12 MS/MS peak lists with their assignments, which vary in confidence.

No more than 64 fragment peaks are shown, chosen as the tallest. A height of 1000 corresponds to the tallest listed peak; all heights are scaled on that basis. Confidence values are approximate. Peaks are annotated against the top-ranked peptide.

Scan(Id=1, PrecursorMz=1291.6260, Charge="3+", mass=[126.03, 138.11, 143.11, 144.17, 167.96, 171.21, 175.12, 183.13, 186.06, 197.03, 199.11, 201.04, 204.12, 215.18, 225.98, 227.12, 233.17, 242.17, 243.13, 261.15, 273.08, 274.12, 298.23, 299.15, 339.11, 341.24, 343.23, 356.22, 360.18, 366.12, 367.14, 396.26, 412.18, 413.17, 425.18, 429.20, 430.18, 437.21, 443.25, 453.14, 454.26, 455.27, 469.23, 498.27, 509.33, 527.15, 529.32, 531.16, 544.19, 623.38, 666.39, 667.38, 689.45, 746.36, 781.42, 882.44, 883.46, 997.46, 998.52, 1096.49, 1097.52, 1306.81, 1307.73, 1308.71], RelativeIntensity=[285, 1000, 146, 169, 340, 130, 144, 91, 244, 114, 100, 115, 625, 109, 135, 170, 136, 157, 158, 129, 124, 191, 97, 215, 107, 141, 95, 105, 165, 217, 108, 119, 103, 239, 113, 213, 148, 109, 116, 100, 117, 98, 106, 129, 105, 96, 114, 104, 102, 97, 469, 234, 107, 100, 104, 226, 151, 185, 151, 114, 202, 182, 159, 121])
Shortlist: none found

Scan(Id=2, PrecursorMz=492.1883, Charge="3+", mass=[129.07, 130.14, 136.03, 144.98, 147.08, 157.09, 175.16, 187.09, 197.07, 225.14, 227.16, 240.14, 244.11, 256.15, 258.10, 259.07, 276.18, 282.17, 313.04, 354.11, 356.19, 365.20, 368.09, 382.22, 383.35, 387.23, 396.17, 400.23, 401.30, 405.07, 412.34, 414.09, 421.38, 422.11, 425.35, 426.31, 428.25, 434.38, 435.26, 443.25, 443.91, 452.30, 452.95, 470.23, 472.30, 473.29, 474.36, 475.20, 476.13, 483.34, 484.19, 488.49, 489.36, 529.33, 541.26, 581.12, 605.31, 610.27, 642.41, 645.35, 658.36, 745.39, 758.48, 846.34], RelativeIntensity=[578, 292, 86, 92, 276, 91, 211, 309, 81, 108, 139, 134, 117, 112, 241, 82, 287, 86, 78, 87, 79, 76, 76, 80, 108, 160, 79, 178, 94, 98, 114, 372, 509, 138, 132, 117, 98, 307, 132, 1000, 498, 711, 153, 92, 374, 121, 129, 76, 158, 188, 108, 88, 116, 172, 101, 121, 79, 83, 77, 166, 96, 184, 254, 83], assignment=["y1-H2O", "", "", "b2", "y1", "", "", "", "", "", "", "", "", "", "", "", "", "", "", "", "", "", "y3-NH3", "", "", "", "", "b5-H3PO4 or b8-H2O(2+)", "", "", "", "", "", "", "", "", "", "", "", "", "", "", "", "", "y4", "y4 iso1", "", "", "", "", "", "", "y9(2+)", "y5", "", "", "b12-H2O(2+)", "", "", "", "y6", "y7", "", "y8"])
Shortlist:
- SGS[Phospho]GEMTSEGSHTK (prob. 0.85)
- S[Phospho]GSGEMTSEGSHTK (prob. 0.10)
The site of the modification is ambiguous.

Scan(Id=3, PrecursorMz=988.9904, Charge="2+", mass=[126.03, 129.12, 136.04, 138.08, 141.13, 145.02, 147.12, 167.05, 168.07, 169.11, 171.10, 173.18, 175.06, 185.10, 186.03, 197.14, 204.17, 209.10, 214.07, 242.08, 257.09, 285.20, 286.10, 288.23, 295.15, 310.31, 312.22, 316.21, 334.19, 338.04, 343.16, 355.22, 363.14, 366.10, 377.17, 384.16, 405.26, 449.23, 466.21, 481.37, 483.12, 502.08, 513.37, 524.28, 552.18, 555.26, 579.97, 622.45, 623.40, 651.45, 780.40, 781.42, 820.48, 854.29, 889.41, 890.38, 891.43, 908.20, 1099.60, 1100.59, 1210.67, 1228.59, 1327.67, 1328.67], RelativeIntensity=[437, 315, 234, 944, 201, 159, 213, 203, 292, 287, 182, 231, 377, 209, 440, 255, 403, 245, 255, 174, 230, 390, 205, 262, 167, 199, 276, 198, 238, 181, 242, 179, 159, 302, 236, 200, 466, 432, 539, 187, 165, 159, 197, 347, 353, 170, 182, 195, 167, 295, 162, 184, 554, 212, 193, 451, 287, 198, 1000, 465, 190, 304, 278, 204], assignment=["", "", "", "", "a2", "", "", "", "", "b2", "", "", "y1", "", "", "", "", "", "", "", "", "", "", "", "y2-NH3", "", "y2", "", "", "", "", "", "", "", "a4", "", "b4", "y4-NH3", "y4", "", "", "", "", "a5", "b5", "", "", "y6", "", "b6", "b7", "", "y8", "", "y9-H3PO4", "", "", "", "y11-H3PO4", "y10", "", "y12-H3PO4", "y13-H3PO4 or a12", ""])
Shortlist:
- APVHFVEPLS[Phospho]PTGVPGHR (prob. 0.98)

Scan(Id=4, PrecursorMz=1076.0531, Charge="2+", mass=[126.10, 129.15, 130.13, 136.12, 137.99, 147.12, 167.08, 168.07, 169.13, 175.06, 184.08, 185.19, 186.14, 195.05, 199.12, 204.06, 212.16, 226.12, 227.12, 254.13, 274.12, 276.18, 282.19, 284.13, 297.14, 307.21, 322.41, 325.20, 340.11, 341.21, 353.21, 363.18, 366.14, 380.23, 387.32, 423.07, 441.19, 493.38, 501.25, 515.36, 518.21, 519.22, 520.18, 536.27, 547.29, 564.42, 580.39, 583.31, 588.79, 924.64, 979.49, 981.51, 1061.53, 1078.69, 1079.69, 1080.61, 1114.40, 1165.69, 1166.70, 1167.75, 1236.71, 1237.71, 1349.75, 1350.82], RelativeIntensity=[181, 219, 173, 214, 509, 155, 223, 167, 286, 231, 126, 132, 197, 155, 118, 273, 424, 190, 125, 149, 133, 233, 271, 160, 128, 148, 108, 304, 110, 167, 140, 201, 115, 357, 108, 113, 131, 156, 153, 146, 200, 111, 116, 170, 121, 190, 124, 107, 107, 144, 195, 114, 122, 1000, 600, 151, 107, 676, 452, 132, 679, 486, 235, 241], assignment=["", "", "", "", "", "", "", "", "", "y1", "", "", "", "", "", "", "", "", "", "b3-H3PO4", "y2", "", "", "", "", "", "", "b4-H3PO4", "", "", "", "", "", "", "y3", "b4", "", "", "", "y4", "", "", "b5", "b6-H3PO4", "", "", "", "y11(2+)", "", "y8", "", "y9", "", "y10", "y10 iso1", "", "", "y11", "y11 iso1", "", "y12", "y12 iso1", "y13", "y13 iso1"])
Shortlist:
- SS[Phospho]PAPNPALASPGPAQLQLVR (prob. 0.75)
- S[Phospho]SPAPNPALASPGPAQLQLVR (prob. 0.25)
The site of the modification is ambiguous.

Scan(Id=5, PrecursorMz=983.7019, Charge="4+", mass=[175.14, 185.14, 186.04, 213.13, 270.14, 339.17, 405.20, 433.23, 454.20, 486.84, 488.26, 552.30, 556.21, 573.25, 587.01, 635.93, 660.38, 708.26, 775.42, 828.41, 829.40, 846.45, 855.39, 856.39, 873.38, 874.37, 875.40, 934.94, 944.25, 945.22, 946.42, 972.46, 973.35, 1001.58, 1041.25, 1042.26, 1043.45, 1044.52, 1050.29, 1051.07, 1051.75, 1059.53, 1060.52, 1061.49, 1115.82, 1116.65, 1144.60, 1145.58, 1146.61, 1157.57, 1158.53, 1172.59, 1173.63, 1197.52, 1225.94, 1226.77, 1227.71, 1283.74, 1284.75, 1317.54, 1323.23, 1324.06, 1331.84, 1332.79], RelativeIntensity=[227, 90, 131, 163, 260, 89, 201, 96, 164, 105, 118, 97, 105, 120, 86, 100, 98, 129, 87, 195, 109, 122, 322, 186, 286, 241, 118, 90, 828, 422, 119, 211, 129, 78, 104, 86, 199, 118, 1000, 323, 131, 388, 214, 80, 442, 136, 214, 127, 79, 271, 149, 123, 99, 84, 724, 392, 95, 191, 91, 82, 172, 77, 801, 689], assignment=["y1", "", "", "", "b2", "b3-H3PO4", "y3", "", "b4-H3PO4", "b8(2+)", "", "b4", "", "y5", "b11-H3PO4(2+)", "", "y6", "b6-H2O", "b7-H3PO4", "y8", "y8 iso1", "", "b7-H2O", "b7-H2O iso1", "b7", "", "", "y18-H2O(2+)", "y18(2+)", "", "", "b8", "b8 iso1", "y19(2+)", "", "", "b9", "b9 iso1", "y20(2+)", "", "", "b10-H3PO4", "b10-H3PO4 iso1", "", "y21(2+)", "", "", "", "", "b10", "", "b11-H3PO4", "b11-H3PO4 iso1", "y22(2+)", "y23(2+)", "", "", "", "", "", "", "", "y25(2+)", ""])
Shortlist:
- RLS[Phospho]DSSFVANLPN[Deamidated]GYMPDLQRPESSSSSPASPATER (prob. 0.75)
- RLS[Phospho]DSSFVANLPNGYMPDLQ[Deamidated]RPESSSSSPASPATER (prob. 0.10)

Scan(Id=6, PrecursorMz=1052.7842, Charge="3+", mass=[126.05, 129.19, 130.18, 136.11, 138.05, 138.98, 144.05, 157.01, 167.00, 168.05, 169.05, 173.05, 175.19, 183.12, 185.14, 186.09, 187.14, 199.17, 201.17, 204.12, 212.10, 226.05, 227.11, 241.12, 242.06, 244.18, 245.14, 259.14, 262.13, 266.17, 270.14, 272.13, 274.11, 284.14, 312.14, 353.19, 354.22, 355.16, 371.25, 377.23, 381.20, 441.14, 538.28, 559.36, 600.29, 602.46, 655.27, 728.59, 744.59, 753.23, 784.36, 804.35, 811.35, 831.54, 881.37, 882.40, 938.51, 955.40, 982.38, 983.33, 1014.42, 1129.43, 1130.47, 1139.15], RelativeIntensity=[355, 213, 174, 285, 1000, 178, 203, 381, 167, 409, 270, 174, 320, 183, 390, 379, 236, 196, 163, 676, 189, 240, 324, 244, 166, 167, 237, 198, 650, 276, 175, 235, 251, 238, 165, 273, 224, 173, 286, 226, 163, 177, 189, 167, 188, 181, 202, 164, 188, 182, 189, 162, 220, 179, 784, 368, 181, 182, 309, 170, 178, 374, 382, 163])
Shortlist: unknown

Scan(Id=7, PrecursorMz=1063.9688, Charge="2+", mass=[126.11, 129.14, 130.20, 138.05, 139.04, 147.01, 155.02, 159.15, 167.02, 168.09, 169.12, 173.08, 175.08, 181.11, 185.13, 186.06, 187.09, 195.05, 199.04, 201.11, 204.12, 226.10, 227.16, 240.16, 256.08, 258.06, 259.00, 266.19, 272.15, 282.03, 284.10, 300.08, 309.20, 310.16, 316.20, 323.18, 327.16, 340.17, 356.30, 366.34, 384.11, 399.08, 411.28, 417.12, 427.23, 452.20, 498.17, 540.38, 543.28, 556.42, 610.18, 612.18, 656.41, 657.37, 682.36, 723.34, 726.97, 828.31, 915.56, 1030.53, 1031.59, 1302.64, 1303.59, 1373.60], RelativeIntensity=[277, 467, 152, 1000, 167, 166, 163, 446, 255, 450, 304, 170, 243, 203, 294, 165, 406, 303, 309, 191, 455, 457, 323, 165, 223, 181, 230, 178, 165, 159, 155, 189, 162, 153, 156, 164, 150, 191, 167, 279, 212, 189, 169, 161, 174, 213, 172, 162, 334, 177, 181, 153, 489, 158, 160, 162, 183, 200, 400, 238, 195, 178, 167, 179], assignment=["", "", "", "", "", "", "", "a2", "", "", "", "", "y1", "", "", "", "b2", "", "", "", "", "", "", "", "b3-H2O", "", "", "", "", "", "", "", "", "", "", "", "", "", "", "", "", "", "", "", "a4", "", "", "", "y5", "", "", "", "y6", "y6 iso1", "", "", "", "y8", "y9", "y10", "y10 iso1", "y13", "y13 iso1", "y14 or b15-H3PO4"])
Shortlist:
- SVST[Phospho]PSDAGSQDSGDLGPLTR (prob. 0.40)
- SVS[Phospho]TPSDAGSQDSGDLGPLTR (prob. 0.30)
- SVSTPS[Phospho]DAGSQDSGDLGPLTR (prob. 0.10)
- S[Phospho]VSTPSDAGSQDSGDLGPLTR (prob. 0.05)
The site of the modification is ambiguous.

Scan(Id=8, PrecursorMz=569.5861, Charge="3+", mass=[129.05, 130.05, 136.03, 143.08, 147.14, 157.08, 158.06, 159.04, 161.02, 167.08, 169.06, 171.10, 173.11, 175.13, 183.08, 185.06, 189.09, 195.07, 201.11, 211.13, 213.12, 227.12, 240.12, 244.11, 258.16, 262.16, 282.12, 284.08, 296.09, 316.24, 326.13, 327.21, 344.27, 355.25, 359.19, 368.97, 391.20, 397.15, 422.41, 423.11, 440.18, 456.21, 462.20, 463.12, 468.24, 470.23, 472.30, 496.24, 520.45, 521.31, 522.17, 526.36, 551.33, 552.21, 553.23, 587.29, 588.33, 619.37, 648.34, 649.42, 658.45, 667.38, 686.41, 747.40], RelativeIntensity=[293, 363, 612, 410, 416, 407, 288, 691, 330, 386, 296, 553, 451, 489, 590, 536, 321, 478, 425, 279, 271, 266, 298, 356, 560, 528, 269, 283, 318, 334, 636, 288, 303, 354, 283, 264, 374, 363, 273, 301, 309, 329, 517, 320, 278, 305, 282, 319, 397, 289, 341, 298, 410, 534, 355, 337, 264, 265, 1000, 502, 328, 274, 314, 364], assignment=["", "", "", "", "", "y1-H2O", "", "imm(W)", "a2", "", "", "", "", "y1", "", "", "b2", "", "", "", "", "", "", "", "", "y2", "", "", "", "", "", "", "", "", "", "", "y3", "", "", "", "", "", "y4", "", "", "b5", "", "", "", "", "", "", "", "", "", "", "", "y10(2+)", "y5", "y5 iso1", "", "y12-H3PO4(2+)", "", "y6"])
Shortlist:
- STSPPPS[Phospho]PEVWAESR (prob. 0.75)
- STS[Phospho]PPPSPEVWAESR (prob. 0.20)
The site of the modification is ambiguous.

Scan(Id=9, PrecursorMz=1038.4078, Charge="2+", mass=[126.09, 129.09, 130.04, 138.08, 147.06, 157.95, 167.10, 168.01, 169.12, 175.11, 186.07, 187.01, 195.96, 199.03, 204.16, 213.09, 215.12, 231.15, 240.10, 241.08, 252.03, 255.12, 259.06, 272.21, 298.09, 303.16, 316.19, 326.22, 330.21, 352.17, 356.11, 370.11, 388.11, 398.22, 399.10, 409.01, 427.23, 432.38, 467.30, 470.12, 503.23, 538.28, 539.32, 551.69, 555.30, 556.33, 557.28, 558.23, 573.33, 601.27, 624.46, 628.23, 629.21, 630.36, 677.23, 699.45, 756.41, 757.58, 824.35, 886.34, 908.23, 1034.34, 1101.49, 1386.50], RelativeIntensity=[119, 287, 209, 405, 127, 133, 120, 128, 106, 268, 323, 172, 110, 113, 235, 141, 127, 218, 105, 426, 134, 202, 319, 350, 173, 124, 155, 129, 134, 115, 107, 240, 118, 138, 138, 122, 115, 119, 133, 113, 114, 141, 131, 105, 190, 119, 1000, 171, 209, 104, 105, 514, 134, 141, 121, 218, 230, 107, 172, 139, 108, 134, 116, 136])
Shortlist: not identified

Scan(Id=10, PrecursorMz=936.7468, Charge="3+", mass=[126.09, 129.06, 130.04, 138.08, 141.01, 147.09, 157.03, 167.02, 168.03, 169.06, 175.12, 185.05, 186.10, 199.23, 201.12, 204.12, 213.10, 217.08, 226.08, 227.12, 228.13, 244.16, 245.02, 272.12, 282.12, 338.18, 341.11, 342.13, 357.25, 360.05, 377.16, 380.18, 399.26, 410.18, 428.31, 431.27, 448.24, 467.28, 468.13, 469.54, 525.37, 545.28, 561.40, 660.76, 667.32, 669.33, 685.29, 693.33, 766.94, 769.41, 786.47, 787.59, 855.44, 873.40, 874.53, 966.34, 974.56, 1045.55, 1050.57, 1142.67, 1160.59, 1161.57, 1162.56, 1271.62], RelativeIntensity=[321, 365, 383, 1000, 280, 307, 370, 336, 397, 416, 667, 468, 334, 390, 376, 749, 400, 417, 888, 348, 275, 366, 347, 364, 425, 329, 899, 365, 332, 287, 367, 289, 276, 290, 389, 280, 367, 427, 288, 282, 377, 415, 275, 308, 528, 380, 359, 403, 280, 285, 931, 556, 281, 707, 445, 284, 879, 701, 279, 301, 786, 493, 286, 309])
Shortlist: no peptide assigned

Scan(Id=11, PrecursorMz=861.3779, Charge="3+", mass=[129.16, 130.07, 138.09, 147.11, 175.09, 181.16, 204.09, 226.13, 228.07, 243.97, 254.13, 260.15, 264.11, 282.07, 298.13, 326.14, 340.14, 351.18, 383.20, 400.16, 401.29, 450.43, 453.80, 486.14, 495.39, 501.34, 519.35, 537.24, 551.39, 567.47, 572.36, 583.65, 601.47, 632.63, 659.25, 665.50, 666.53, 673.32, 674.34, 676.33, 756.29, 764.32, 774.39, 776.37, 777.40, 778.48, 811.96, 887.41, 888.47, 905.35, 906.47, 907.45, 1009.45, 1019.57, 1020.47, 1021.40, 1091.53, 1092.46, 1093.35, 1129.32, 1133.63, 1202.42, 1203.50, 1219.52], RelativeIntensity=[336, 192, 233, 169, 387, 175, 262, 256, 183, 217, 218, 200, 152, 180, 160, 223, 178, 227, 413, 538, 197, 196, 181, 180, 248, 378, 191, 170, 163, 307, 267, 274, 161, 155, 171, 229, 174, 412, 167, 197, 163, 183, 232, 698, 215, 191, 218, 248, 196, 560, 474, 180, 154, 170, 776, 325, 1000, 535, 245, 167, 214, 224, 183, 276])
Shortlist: no peptide assigned

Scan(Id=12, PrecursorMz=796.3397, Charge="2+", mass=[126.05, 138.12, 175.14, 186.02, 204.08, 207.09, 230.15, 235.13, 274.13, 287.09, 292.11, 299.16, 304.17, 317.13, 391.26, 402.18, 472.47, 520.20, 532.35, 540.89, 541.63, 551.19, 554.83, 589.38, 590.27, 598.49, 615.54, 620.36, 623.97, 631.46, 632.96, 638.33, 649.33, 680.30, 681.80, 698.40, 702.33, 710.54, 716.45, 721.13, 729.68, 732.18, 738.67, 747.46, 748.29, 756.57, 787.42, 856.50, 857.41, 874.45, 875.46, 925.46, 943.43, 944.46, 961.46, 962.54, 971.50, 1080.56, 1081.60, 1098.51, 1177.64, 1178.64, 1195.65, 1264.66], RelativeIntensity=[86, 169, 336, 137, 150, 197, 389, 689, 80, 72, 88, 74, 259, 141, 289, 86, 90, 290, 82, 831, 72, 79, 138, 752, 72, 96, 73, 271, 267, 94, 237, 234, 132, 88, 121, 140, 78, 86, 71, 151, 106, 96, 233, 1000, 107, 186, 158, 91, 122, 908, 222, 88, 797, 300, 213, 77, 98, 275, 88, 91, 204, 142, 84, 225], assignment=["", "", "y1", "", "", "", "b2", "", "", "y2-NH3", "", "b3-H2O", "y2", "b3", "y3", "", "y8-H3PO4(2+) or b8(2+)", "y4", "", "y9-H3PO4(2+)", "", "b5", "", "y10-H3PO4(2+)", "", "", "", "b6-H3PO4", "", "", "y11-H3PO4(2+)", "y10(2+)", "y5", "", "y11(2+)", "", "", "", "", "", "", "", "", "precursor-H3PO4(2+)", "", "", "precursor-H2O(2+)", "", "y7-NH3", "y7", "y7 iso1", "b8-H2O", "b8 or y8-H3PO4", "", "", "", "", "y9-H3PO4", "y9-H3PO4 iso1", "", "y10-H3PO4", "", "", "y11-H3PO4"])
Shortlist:
- TQSPHS[Phospho]PKEESER (prob. 0.70)
- TQS[Phospho]PHSPKEESER (prob. 0.30)
The site of the modification is ambiguous.

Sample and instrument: The sample is from Mus musculus. Measurements were performed with Orbitrap Fusion Lumos as the instrument. Fragment m/z values are accurate only to about 0.5.